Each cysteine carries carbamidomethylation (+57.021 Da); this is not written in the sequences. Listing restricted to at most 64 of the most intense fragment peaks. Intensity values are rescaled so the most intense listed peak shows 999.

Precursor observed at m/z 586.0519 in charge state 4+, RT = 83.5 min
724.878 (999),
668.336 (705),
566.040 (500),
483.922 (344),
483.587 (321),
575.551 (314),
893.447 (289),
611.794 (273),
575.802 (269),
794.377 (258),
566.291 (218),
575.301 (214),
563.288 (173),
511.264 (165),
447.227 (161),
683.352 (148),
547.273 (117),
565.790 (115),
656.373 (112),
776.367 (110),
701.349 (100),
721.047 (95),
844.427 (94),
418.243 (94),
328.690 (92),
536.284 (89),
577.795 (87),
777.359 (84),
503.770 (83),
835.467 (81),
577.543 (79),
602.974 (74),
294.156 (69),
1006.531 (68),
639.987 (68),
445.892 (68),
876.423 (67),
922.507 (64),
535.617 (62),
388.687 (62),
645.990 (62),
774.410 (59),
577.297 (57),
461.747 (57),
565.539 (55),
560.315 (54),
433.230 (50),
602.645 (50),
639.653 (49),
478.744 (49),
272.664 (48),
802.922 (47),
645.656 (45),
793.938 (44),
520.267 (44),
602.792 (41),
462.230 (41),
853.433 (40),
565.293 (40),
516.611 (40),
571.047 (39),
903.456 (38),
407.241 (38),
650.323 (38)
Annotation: y5(2+) (272.66), y9(2+) (478.74), y10(2+) (547.27), y11(2+) (611.79), y12(2+) (668.34), y12(3+) (445.89), y13(2+) (724.88), y13(3+) (483.59), y14(2+) (774.41), y14(3+) (516.61), y15(2+) (802.92), y15(3+) (535.62), y18(2+) (903.46), y18(3+) (602.65), y19(3+) (645.66), y20(3+) (683.35), y21(3+) (721.05), b2 (294.16), b3 (407.24), b4 (536.28), b6 (650.32), b8 (794.38), b9 (893.45), b9(2+) (447.23), b10 (1006.53), b10(2+) (503.77), b11(2+) (560.32), y11-H2O(2+) (602.79), b8-H2O (776.37), b8-H2O(2+) (388.69), y13(3+)+i (483.92), y18(3+)+i (602.97), y19(3+)+i (645.99)
Putative IDs: {"[+43.0058]-HILEGGSGVIIEHPGEESPGRK": "75%"}

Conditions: Material from Mus musculus was analysed. Sample details: run type: fraction series; strain: C57BL/6; material: hippocampus; extract: synaptosome fraction; treatment: DSSO cross-linking; fraction: SCX fraction 17. Protein digestion was performed with trypsin. Spectra from LTQ Orbitrap Elite, fragmentation method CID.